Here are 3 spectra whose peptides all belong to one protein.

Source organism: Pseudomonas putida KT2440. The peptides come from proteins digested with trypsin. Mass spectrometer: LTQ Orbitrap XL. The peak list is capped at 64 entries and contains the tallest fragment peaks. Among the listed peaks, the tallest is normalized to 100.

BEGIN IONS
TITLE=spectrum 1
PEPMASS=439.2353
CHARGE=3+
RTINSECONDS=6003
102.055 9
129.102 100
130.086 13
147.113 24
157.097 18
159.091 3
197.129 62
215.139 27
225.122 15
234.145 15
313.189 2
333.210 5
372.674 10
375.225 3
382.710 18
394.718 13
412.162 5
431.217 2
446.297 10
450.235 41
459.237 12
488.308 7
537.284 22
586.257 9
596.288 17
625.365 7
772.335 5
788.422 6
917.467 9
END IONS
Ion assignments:
* 147.113 = y1 +K
* 375.225 = y3 +VE
* 488.308 = y4 +I
* 625.365 = y5 +H
* 313.189 = y5 2+
* 788.422 = y6 +Y
* 394.718 = y6 2+
* 917.467 = y7 +E
* 459.237 = y7 2+
* 537.284 = y9 2+ +GV
* 129.102 = y1-H2O
* 130.086 = y1-NH3
* 450.235 = y7-H2O 2+
* 225.122 = b2-H2O
* 102.055 = a1
* 215.139 = a2
* 157.097 = int. GV
Shortlist:
* ELGVEYHIVEK (confident)

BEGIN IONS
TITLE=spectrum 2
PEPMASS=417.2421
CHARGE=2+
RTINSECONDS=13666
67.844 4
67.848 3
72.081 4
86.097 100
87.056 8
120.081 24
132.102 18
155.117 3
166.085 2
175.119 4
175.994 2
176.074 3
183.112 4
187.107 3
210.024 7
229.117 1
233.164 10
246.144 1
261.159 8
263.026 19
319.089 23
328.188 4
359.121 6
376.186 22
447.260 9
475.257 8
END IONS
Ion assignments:
* 132.102 = y1 +I
* 246.144 = y2 +N
* 261.159 = b2 +FL
* 376.186 = b3 +D
* 475.257 = b4 +V
* 229.117 = y2-NH3
* 233.164 = a2
* 447.260 = a4
* 328.188 = int. LDV
* 72.081 = Imm-V
* 86.097 = Imm-L/I
* 87.056 = Imm-N
* 120.081 = Imm-F
Shortlist:
* FLDVLNI (confident)

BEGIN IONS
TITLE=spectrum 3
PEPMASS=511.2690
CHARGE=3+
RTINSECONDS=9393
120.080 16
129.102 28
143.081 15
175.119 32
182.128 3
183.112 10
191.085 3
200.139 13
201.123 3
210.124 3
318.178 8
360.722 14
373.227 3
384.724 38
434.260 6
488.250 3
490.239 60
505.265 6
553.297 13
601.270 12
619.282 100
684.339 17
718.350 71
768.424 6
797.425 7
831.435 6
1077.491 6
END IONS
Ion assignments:
* 175.119 = y1 +R
* 490.239 = y3 +WE
* 619.282 = y4 +E
* 718.350 = y5 +V
* 831.435 = y6 +L
* 1077.491 = y8 +DM
* 601.270 = y4-H2O
* 210.124 = b2-H2O
* 553.297 = b5-NH3
* 684.339 = b6-NH3
* 797.425 = b7-NH3
* 200.139 = a2
* 505.265 = precursor-H2O 3+
* 488.250 = int. KDML
Shortlist:
* QVVKDMLVEWER (confident)

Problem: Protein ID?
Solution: tRNA-cytidine(32) 2-sulfurtransferase (ttcA, Q88MD2).

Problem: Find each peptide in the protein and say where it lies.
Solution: ELGVEYHIVEK (88-98), QVVKDMLVEWER (215-226), FLDVLNI (268-274).

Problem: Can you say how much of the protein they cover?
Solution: In residues: 30 of 274, or 11%.